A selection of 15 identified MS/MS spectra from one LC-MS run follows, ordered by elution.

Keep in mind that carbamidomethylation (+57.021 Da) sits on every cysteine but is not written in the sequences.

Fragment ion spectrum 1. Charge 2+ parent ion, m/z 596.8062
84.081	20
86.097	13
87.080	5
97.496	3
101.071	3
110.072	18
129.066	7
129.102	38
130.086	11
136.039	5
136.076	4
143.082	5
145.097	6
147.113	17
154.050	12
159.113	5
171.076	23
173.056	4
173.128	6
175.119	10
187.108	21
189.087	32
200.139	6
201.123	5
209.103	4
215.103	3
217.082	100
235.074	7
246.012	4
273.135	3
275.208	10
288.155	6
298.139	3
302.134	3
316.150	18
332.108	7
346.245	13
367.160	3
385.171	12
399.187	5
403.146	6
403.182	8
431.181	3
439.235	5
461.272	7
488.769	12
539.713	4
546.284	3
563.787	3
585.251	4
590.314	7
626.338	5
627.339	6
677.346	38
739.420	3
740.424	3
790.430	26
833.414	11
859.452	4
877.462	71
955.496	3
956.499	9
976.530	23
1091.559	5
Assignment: TDVSLSEDAKK (99%)
Peak annotations: imm. K-NH3 = 84.081, imm. L/I = 86.097, y1-H2O = 129.102, y1-NH3 = 130.086, y1 = 147.113, int. VS-CO = 159.113, int. SL-CO = 173.128, int. VS = 187.108, a2 = 189.087, int. AK = 200.139, int. SL = 201.123, int. DV = 215.103, b2 = 217.082, y2 = 275.208, a3 = 288.155, b3-H2O = 298.139, int. DVS = 302.134, b3 = 316.150, int. SED = 332.108, y3 = 346.245, b4-H2O = 385.171, int. SEDA = 403.146, b4 = 403.182, y8^2+ = 439.235, y4 = 461.272, y9^2+ = 488.769, y10^2+ = 546.284, y5 = 590.314, y6 = 677.346, y7 = 790.430, y8-H2O = 859.452, y8 = 877.462, y9 = 976.530, y10 = 1091.559

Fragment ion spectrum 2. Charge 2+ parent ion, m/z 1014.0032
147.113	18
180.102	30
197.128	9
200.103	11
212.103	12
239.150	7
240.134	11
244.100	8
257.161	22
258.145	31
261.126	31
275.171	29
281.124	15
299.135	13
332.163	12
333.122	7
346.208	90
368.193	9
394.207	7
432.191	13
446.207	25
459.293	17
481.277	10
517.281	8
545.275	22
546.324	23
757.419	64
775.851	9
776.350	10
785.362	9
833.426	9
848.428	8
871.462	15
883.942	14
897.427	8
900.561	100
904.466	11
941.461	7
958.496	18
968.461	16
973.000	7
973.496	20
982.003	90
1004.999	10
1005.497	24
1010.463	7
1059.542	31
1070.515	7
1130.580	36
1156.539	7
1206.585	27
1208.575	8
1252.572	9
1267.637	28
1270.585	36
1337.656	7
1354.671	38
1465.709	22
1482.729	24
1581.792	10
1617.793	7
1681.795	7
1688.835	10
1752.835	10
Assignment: IM[Oxidation]ANVQSHATSNPNSIAQK (99%)
Peak annotations: y1 = 147.113, b2-CH4SO = 197.128, int. AQ = 200.103, int. NP = 212.103, y2-H2O = 257.161, y2-NH3 = 258.145, b2 = 261.126, y2 = 275.171, int. SNP-H2O = 281.124, int. SNP = 299.135, b3 = 332.163, int. M[Oxidation]AN = 333.122, y3 = 346.208, int. M[Oxidation]ANV = 432.191, b4 = 446.207, y4 = 459.293, b5-CH4SO = 481.277, a5 = 517.281, b5 = 545.275, y5 = 546.324, y7 = 757.419, b15-H2O^2+ = 775.851, b15-NH3^2+ = 776.350, b8-CH4SO = 833.426, y16^2+ = 848.428, y8 = 871.462, y17^2+ = 883.942, b8 = 897.427, b9-CH4SO = 904.466, y9-NH3 = 941.461, y9 = 958.496, b9 = 968.461, precursor-CH4SO^2+ = 982.003, precursor-H2O^2+ = 1004.999, precursor-NH3^2+ = 1005.497, y10 = 1059.542, y11 = 1130.580, b11 = 1156.539, b12-CH4SO = 1206.585, b12-H2O = 1252.572, y12 = 1267.637, b12 = 1270.585, y13-NH3 = 1337.656, y13 = 1354.671, y14-NH3 = 1465.709, y14 = 1482.729, y15 = 1581.792, b16-CH4SO = 1617.793, b16 = 1681.795, b17-CH4SO = 1688.835, b17 = 1752.835

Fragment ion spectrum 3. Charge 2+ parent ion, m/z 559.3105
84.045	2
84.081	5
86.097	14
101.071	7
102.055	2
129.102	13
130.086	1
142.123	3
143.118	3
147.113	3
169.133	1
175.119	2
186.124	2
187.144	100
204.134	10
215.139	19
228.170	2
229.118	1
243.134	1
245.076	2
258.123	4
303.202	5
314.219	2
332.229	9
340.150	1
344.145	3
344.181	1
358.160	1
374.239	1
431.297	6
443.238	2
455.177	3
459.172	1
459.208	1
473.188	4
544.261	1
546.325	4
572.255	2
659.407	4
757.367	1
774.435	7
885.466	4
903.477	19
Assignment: TIEDIDVKGK (99%)
Peak annotations: imm. E-H2O = 84.045, imm. K-NH3 = 84.081, imm. L/I = 86.097, imm. E = 102.055, y1-H2O = 129.102, y1-NH3 = 130.086, y1 = 147.113, y2-H2O = 186.124, a2 = 187.144, y2 = 204.134, b2 = 215.139, int. VK = 228.170, int. DI = 229.118, int. IE = 243.134, int. ED = 245.076, y3-H2O = 314.219, y3 = 332.229, int. IED-H2O = 340.150, int. DID = 344.145, b3 = 344.181, int. IED = 358.160, y4 = 431.297, y8-H2O^2+ = 443.238, b4 = 459.208, int. EDID = 473.188, y5 = 546.325, y6 = 659.407, y7 = 774.435, y8-H2O = 885.466, y8 = 903.477

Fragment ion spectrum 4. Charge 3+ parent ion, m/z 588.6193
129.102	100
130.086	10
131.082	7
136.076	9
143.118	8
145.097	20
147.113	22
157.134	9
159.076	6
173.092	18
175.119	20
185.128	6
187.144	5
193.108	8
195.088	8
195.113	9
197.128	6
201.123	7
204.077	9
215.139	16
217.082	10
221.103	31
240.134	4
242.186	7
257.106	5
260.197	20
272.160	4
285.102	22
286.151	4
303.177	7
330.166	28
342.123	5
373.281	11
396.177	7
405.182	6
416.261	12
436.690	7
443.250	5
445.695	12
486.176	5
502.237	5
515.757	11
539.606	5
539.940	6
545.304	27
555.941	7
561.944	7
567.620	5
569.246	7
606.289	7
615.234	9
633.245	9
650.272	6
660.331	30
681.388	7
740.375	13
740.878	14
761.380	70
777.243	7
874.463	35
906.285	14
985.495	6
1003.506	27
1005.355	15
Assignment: M[Oxidation]HGGSFKEITDEIQR (99%)
Peak annotations: y1 = 175.119, b2-CH4SO = 221.103, a2 = 257.106, b2 = 285.102, y2-NH3 = 286.151, y2 = 303.177, int. ITD = 330.166, b3 = 342.123, y3 = 416.261, b8-H2O^2+ = 436.690, b8^2+ = 445.695, b5 = 486.176, b9^2+ = 502.237, y14^3+ = 539.606, y14^3+ 13C = 539.940, y4 = 545.304, b6-CH4SO = 569.246, b6-H2O = 615.234, b6 = 633.245, y5 = 660.331, y13^2+ = 740.375, y13^2+ 13C = 740.878, y6 = 761.380, y7 = 874.463, y8-H2O = 985.495, y8 = 1003.506

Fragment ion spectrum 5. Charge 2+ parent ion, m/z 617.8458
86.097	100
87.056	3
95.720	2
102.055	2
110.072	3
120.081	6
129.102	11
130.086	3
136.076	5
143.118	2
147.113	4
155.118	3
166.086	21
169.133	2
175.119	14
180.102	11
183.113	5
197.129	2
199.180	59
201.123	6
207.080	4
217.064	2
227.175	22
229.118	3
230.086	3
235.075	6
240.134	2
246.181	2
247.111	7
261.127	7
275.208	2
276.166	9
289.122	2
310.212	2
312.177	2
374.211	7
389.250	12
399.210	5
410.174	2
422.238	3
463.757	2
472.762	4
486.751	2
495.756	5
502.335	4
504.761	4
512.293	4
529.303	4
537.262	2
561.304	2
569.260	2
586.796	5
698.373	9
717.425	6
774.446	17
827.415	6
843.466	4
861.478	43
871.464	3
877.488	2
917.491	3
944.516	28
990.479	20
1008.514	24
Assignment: IIM[Oxidation]SGTNIITR (99%)
Peak annotations: imm. L/I = 86.097, imm. N = 87.056, y1 = 175.119, a2 = 199.180, int. M[Oxidation]S-CO = 207.080, int. M[Oxidation]S-H2O = 217.064, b2 = 227.175, int. M[Oxidation]S = 235.075, int. IM[Oxidation] = 261.127, y2 = 276.166, b3-CH4SO = 310.212, b3 = 374.211, y3 = 389.250, y8-H2O^2+ = 422.238, y9-CH4SO^2+ = 472.762, y9-H2O^2+ = 495.756, y4 = 502.335, y9^2+ = 504.761, y10-CH4SO^2+ = 529.303, y10^2+ = 561.304, y6 = 717.425, y7 = 774.446, y8-H2O = 843.466, y8 = 861.478, y9-CH4SO = 944.516, y9 = 1008.514

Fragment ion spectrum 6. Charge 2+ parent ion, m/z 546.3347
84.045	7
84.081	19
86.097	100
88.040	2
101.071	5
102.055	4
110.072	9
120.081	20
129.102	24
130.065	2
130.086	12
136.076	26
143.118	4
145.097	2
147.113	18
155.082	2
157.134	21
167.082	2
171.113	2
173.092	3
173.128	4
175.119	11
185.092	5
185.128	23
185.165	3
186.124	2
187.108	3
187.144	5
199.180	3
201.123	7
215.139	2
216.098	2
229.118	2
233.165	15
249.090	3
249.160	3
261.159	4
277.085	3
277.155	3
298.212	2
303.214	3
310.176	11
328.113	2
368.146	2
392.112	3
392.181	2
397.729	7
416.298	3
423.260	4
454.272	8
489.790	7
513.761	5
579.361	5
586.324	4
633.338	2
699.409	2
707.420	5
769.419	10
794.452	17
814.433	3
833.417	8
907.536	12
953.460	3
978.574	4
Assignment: LALSQYLKR (99%)
Peak annotations: imm. Q-NH3 = 84.045, imm. K-NH3 = 84.081, imm. L/I = 86.097, imm. Q = 101.071, imm. Y = 136.076, a2 = 157.134, int. LS-CO = 173.128, y1 = 175.119, b2 = 185.128, int. LS = 201.123, int. SQ = 216.098, int. YL-CO = 249.160, int. YL = 277.155, b3 = 298.212, y2 = 303.214, y6^2+ = 397.729, y3 = 416.298, y7^2+ = 454.272, y8^2+ = 489.790, y4 = 579.361, y5 = 707.420, y6 = 794.452, y7 = 907.536, y8 = 978.574

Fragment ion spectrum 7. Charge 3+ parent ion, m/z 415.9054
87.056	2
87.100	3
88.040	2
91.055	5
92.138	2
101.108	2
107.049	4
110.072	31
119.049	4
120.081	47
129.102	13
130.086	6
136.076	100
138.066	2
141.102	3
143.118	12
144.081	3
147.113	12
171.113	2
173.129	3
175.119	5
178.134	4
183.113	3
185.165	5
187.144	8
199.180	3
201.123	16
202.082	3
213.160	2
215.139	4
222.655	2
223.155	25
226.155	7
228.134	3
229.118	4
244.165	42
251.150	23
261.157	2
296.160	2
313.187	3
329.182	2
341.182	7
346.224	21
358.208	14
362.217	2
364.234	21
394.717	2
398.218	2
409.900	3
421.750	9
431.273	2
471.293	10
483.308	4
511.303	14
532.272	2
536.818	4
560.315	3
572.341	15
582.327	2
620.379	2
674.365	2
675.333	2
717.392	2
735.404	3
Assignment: HIIFYTINPK (99%)
Peak annotations: imm. N = 87.056, imm. K = 101.108, imm. H = 110.072, imm. F = 120.081, y1-H2O = 129.102, y1-NH3 = 130.086, imm. Y = 136.076, y1 = 147.113, int. TI-CO = 187.144, int. TI = 215.139, a2 = 223.155, y2-H2O = 226.155, int. IN = 228.134, y2 = 244.165, b2 = 251.150, int. TIN = 329.182, y3-NH3 = 341.182, b3-H2O = 346.224, y3 = 358.208, b3 = 364.234, precursor-H2O^3+ = 409.900, y4 = 471.293, a4 = 483.308, b4 = 511.303, y5 = 572.341, b5 = 674.365, y6-H2O = 717.392, y6 = 735.404

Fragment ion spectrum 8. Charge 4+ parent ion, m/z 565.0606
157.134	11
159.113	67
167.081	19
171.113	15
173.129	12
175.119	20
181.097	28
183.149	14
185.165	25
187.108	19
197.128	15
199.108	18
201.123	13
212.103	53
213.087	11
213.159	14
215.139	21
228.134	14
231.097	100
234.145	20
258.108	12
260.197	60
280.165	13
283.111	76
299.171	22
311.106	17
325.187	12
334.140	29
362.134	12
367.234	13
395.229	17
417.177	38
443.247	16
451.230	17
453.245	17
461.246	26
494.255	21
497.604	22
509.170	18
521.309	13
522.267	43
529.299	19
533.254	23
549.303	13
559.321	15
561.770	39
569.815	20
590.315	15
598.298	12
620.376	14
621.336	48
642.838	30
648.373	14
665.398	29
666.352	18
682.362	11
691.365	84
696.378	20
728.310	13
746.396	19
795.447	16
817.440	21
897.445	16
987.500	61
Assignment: GPINAIVPNPPTVPSHHGPDLK (90%)
Peak annotations: y2 = 260.197, int. INA = 299.171, int. PIN = 325.187, int. PPTV = 395.229, b5 = 453.245, y13^3+ = 461.246, y9^2+ = 494.255, y5 = 529.299, b6-NH3 = 549.303, y12^2+ = 642.838, b7-NH3 = 648.373, b7 = 665.398, y6 = 666.352, y13-H2O^2+ = 682.362, y13^2+ = 691.365, y9 = 987.500

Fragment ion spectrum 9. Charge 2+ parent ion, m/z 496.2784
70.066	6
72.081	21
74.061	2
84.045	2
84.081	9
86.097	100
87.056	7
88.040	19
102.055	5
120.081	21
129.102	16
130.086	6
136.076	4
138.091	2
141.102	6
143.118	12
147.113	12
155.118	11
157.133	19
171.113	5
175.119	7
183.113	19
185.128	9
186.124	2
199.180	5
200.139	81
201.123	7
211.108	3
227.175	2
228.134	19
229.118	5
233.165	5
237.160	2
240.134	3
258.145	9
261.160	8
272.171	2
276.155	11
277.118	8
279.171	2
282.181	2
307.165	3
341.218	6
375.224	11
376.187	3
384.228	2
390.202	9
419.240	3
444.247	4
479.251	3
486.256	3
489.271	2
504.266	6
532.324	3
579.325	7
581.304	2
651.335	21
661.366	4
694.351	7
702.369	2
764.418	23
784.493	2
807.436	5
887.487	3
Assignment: NLLFEVEK (99%)
Peak annotations: imm. V = 72.081, imm. E-H2O = 84.045, imm. K-NH3 = 84.081, imm. L/I = 86.097, a1 = 87.056, imm. E = 102.055, imm. F = 120.081, y1-H2O = 129.102, y1-NH3 = 130.086, y1 = 147.113, int. LL-CO = 199.180, a2 = 200.139, int. EV-CO = 201.123, b2-NH3 = 211.108, int. LL = 227.175, b2 = 228.134, int. EV = 229.118, int. LF-CO = 233.165, y2-H2O = 258.145, int. LF = 261.160, y2 = 276.155, int. FE = 277.118, b3 = 341.218, y3 = 375.224, int. FEV = 376.187, int. LFE = 390.202, y4-H2O = 486.256, int. LFEV = 489.271, y4 = 504.266, y5 = 651.335, y6 = 764.418

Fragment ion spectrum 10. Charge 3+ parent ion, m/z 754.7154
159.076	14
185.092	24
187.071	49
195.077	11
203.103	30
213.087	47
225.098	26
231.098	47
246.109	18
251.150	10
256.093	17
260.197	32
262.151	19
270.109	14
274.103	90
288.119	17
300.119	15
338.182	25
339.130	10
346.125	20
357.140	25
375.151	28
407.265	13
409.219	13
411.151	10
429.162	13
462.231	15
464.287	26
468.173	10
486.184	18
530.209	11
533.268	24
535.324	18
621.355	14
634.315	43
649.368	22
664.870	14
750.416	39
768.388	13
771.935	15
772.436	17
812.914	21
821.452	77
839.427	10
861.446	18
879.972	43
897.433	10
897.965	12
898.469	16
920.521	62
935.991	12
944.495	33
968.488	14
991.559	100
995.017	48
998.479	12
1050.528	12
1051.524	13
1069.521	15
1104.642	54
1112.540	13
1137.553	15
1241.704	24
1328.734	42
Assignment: SGETEDTTISHLAVATNAGFIK (99%)
Peak annotations: int. GE-CO = 159.076, int. TT-H2O = 185.092, int. GE = 187.071, int. TT = 203.103, int. ET-H2O = 213.087, int. SH = 225.098, int. ET = 231.098, a3 = 246.109, int. HL = 251.150, b3-H2O = 256.093, y2 = 260.197, int. GET-H2O = 270.109, b3 = 274.103, int. GET = 288.119, int. ISH = 338.182, int. TED = 346.125, b4-H2O = 357.140, b4 = 375.151, y3 = 407.265, int. SHLA = 409.219, y4 = 464.287, b5-H2O = 486.184, y5 = 535.324, y12^2+ = 621.355, y6 = 649.368, y13^2+ = 664.870, y7 = 750.416, y15^2+ = 771.935, y15^2+ 13C = 772.436, y8 = 821.452, y17^2+ = 879.972, y9 = 920.521, y18^2+ = 944.495, y10 = 991.559, y19^2+ = 995.017, y20-H2O^2+ = 1050.528, y11 = 1104.642, y12 = 1241.704, y13 = 1328.734
Probably co-isolated: LGAYQNRLEHTINNLGASAENLTAAESR (4+), giving y2 = 262.151, y4 = 462.231, b5 = 533.268, y6 = 634.315, y8 = 861.446

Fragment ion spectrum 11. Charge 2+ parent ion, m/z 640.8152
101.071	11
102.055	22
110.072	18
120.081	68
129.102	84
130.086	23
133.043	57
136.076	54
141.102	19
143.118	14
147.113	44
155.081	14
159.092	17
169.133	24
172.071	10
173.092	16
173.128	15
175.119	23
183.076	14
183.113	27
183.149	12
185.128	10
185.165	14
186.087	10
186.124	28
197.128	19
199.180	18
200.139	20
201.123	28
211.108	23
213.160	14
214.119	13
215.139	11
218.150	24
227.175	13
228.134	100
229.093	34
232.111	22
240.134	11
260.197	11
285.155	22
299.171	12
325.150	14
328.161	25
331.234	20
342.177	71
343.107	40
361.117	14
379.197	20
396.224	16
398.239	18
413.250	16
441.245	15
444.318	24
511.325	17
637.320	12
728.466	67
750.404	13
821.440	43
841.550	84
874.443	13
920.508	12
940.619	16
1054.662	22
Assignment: EACVAIDDFLK (99%)
Peak annotations: a1 = 102.055, imm. F = 120.081, y1-H2O = 129.102, y1-NH3 = 130.086, imm. C(cam) = 133.043, y1 = 147.113, a2 = 173.092, b2-H2O = 183.076, y2 = 260.197, b3-H2O = 343.107, b3 = 361.117, y5 = 637.320, y6 = 750.404, y7 = 821.440, y8 = 920.508
Probably co-isolated: INNVLGQVLLAK (2+), giving y2 = 218.150, b2 = 228.134, y3 = 331.234, b3 = 342.177, b4 = 441.245, y4 = 444.318, y7 = 728.466, y8 = 841.550, y9 = 940.619, y10 = 1054.662

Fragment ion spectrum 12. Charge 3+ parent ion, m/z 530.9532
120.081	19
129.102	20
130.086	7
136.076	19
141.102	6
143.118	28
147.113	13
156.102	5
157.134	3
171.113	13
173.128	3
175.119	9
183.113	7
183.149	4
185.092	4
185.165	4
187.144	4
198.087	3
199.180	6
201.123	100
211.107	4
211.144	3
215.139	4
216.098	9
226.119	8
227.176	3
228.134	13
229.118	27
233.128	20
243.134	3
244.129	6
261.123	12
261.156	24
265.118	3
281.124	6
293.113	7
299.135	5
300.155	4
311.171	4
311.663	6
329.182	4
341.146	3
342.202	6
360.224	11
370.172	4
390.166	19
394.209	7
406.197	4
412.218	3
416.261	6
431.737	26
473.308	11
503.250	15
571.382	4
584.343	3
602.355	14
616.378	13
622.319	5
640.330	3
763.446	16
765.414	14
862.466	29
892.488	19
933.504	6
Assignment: DILNTTAPYELVNK (99%)
Peak annotations: y1-H2O = 129.102, y1-NH3 = 130.086, imm. Y = 136.076, y1 = 147.113, int. NT-H2O = 198.087, int. IL-CO = 199.180, a2 = 201.123, b2-H2O = 211.107, int. EL-CO = 215.139, int. NT = 216.098, int. IL = 227.176, int. LN = 228.134, b2 = 229.118, int. PY-CO = 233.128, int. EL = 243.134, y2-NH3 = 244.129, int. PY = 261.123, y2 = 261.156, int. YE-CO = 265.118, int. YE = 293.113, int. LNT-H2O = 311.171, int. LNT = 329.182, b3 = 342.202, y3 = 360.224, int. PYE = 390.166, int. YEL = 406.197, y7^2+ = 431.737, y4 = 473.308, int. PYEL = 503.250, y5-H2O = 584.343, y5 = 602.355, b6-H2O = 640.330, y6 = 765.414, y7 = 862.466, y8 = 933.504

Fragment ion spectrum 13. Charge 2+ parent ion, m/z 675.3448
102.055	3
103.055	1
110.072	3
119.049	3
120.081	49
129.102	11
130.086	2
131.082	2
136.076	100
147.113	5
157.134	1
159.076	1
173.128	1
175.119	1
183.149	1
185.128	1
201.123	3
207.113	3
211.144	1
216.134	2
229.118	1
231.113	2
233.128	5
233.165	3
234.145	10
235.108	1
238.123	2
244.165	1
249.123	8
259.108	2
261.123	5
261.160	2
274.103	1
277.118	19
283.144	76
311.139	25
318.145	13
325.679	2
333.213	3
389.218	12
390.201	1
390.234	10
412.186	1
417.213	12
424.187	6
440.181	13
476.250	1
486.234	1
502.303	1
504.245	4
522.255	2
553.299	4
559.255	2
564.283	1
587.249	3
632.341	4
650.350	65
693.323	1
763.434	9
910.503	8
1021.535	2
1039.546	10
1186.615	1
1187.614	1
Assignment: YFEFIPYGVSK (99%)
Peak annotations: imm. E = 102.055, imm. F = 120.081, y1-H2O = 129.102, y1-NH3 = 130.086, imm. Y = 136.076, y1 = 147.113, int. IP-CO = 183.149, int. IP = 211.144, y2-H2O = 216.134, int. PY-CO = 233.128, int. FI-CO = 233.165, y2 = 234.145, int. FE-CO = 249.123, int. FE-H2O = 259.108, int. PY = 261.123, int. FI = 261.160, int. FE = 277.118, a2 = 283.144, b2 = 311.139, int. PYG = 318.145, y6^2+ = 325.679, y3 = 333.213, int. EFI = 390.201, y4 = 390.234, a3 = 412.186, int. PYGV = 417.213, int. FEF = 424.187, b3 = 440.181, int. PYGVS = 504.245, y5 = 553.299, a4 = 559.255, b4 = 587.249, y6-H2O = 632.341, y6 = 650.350, y7 = 763.434, y8 = 910.503, y9-H2O = 1021.535, y9 = 1039.546, y10 = 1186.615, y10 13C = 1187.614

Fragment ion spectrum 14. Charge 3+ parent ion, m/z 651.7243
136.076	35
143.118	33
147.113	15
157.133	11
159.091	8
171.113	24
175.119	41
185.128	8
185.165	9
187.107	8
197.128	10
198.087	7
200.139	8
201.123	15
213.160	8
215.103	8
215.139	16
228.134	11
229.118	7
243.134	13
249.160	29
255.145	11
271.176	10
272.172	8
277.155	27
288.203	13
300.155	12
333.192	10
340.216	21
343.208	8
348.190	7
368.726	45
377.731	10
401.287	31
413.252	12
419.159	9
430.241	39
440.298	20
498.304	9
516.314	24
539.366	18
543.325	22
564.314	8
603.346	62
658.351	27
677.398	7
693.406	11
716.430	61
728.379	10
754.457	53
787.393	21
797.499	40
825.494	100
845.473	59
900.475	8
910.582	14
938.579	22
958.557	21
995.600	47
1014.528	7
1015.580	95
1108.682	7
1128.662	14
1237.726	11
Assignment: RALVVGTGAIGLELSDILR (99%)
Peak annotations: int. IG-CO = 143.118, int. AL-CO = 157.133, int. IG = 171.113, y1 = 175.119, int. AL = 185.128, int. LV-CO = 185.165, int. LS = 201.123, int. LV = 213.160, int. LE-CO = 215.139, int. DI = 229.118, int. LE = 243.134, y2-NH3 = 271.176, y2 = 288.203, int. GLE = 300.155, b7-H2O^2+ = 340.216, b8-H2O^2+ = 368.726, b8^2+ = 377.731, y3 = 401.287, b9^2+ = 413.252, b4 = 440.298, b11^2+ = 498.304, y4 = 516.314, b5 = 539.366, y5 = 603.346, y6 = 716.430, b8 = 754.457, a9 = 797.499, b9 = 825.494, y7 = 845.473, a10 = 910.582, b10 = 938.579, y8 = 958.557, b11 = 995.600, y9 = 1015.580, b12 = 1108.682, y10 = 1128.662, b13 = 1237.726

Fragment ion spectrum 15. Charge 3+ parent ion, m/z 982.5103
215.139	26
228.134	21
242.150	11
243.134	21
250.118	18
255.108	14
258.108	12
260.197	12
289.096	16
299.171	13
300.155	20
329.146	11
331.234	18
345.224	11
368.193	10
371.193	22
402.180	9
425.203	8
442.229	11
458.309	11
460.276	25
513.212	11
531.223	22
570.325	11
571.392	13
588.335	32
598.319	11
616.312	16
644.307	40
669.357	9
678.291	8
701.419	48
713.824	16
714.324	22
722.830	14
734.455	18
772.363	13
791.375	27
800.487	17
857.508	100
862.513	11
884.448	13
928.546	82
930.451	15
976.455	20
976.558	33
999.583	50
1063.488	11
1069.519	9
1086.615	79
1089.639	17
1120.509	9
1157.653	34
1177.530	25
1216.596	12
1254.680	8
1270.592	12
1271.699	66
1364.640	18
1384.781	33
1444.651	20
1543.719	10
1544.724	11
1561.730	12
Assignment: LEGACIFGQSGGPTSVINASAAGVIQEALK (99%)
Peak annotations: a2 = 215.139, int. IN = 228.134, int. IQ = 242.150, b2 = 243.134, int. QE = 258.108, y2 = 260.197, int. GAC = 289.096, int. INA = 299.171, b3 = 300.155, int. QEA = 329.146, y3 = 331.234, b4 = 371.193, int. GACI = 402.180, int. IQEA = 442.229, y4 = 460.276, b5-H2O = 513.212, b5 = 531.223, y5-H2O = 570.325, y5 = 588.335, a6 = 616.312, b6 = 644.307, y6 = 701.419, b7 = 791.375, y7 = 800.487, y8 = 857.508, y9 = 928.546, b9 = 976.455, y10 = 999.583, b10 = 1063.488, y11 = 1086.615, b11 = 1120.509, y12 = 1157.653, b12 = 1177.530, y13 = 1271.699, y14 = 1384.781, b15-H2O = 1444.651, b16-H2O = 1543.719, b16-H2O 13C = 1544.724, b16 = 1561.730

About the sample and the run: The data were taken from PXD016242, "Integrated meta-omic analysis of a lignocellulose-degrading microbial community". Experimental condition: organism: SEM1b microbial consortium (Ruminiclostridium thermocellum, Coprothermobacter proteolyticus, Methanothermobacter thermautotrophicus and others); material: cells from culture; medium: spruce cellulose medium; time: 23 h. The peptides result from digestion with trypsin. Fragmentation: HCD; instrument: Q Exactive.